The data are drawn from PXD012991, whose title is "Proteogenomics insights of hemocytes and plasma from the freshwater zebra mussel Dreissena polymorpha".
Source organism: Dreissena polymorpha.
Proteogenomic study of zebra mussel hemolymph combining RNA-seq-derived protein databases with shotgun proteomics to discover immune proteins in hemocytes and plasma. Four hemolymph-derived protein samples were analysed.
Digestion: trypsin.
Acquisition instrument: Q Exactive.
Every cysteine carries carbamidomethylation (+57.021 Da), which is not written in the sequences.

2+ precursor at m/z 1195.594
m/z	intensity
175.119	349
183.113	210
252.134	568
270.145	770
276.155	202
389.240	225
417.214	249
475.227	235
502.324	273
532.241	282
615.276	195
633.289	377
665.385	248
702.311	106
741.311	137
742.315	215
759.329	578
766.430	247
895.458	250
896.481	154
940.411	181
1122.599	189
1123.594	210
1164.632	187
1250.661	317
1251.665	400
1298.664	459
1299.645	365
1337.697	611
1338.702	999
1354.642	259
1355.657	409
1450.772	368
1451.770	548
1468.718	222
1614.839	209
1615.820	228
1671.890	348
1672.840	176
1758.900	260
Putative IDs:
  [+42.0106]-INFDTSGYISGANIETYLLEK, 0.85
Formula: C108H164N24O37 | Matched intensity: 64% | Backbone bonds with an ion: 13 of 20 | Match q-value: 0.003 | Organism: Dreissena polymorpha
Fragment matches:
* 1338.702 = y12 iso1
* 270.145 = b2
* 1337.697 = y12
* 759.329 = b7-18
* 252.134 = b2-18
* 1451.770 = y13 iso1
* 1251.665 = y11 iso1
* 633.289 = b5
* 1450.772 = y13
* 1250.661 = y11
* 532.241 = b4
* 502.324 = y4
* 417.214 = b3
* 665.385 = y5
* 766.430 = y6
* 389.240 = y3
* 1123.594 = y9 iso1
* 276.155 = y2
* 615.276 = b5-18
* 1122.599 = y9
* 940.411 = b8
* 702.311 = b6-18